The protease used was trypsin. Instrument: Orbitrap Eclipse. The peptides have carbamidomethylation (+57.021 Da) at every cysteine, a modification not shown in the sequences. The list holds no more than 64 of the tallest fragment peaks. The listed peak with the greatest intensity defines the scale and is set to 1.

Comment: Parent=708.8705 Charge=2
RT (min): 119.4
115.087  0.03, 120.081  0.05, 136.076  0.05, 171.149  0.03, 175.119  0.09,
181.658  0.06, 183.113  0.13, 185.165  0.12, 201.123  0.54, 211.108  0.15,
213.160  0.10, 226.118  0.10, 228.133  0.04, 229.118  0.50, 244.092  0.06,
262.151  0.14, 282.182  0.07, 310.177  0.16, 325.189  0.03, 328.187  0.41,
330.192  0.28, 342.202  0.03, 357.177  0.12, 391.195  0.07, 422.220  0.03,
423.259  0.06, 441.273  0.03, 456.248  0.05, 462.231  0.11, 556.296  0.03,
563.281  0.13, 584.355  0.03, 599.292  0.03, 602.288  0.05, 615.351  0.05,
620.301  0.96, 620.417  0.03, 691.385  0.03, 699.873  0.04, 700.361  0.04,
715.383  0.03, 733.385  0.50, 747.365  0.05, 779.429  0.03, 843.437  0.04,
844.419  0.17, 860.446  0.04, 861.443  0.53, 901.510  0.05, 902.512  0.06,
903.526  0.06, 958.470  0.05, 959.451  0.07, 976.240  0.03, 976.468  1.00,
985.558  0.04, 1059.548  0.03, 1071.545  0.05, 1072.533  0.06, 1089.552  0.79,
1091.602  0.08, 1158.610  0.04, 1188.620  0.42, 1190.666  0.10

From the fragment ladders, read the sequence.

The 2+ precursor at m/z 708.8705 corresponds to a neutral mass of 1415.726 Da.

The y series goes from the C-terminus, and its starting value is water plus a proton (19.018):
y1 175.119: +156.101 = R
y2 262.151: +87.032 = S
y3 391.195: +129.044 = E
y4 462.231: +71.036 = A
y5 563.281: +101.050 = T
y6 620.301: +57.020 = G
y7 733.385: +113.084 = L/I
y8 861.443: +128.058 = Q
y9 976.468: +115.025 = D
y10 1089.552: +113.084 = L/I
y11 1188.620: +99.068 = V
Taking the last y ion from MH+ leaves 228.11 = a gap consistent with D + L/I, or E + V

The b series is read from the N-terminus and starts from a proton (1.007):
b2 229.118: +228.111 = a gap consistent with D + L/I, or E + V, or M + P
b3 328.187: +99.069 = V
b4 441.273: +113.086 = L/I
b5 556.296: +115.023 = D

That gives (228.111 Da)VLDQLGTAESR; these steps do not settle the rest. Read L as L or I.

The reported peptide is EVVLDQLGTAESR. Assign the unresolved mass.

Gap 228.111 -> EV (228.111)
The whole peptide comes to 1415.726 Da, against 1415.726 measured.

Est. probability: 0.99
Assignments: 976.47: y9, 620.30: y6, 1089.55: y10, 201.12: a2, 861.44: y8, 733.39: y7, 229.12: b2, 1188.62: y11, 328.19: b3, 844.42: y8-17, 310.18: b3-18, 211.11: b2-18, 262.15: y2, 563.28: y5, 357.18: int(LDQ), 185.17: int(VL-28), 462.23: y4, 213.16: int(VL), 175.12: y1, 959.45: y9-17, 391.20: y3, 1072.53: y10-17, 244.09: int(DQ), 423.26: b4-18, 456.25: int(VLDQ), 958.47: y9-18, 1071.55: y10-18, 602.29: y6-18, 843.44: y8-18, 700.36: precursor-17^2, 699.87: precursor-18^2, 779.43: b7-18, 556.30: b5, 715.38: y7-18, 422.22: y8-18^2, 441.27: b4